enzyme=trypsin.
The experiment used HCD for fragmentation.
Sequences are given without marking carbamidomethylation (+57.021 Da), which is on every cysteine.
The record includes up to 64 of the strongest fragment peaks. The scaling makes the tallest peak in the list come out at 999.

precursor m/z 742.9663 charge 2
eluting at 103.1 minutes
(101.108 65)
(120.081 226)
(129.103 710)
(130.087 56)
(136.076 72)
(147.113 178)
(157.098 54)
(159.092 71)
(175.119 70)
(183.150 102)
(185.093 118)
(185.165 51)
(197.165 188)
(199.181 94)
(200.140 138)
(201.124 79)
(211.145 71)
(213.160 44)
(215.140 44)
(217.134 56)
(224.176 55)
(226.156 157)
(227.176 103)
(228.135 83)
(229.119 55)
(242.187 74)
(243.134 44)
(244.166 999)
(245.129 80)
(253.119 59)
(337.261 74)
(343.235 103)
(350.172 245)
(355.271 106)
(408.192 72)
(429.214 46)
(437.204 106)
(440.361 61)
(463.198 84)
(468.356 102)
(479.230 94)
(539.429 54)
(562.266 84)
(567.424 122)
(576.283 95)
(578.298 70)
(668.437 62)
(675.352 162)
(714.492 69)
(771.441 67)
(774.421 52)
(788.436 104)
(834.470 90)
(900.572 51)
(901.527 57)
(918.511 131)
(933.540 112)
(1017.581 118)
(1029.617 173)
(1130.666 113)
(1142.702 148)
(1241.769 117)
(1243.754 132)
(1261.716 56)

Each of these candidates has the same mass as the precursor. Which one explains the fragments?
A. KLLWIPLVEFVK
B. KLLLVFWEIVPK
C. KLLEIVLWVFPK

Option B, KLLLVFWEIVPK.

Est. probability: 99%
Peak identities:
  244.166 y2
  129.103 y1-18
  120.081 imm F
  147.113 y1
  1029.617 b8
  226.156 y2-18
  1142.702 b9
  1243.754 y10
  918.511 y7
  567.424 b5
  1017.581 y8
  1241.769 b10
  1130.666 y9
  355.271 b3
  227.176 internal LL
  343.235 y3
  468.356 b4
  576.283 internal FWEI
  199.181 internal LL-28
  463.198 internal FWE
  562.266 internal VFWE
  337.261 b3-18
  242.187 b2
  159.092 imm W
  714.492 b6
  771.441 y6
  101.108 a1
  440.361 a4
  130.087 y1-17
  224.176 b2-18
  539.429 a5
  900.572 b7
  185.165 internal LV-28
  429.214 internal WEI
  243.134 internal EI
  213.160 internal LV
  215.140 internal EI-28